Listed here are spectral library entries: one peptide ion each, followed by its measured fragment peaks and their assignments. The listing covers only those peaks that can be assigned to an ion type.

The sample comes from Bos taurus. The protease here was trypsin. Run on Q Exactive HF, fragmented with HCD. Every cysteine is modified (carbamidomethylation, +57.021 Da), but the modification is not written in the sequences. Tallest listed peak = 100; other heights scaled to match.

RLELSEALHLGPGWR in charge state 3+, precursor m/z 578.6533
175.12 (21) = y1
343.19 (12) = y6++
515.27 (25) = y4
525.29 (20) = b9++
572.29 (100) = y5
603.32 (15) = y11-NH3++
685.38 (79) = y6
728.39 (16) = b6
799.43 (27) = b7
822.44 (20) = y7
912.52 (88) = b8
Estimated confidence: very strong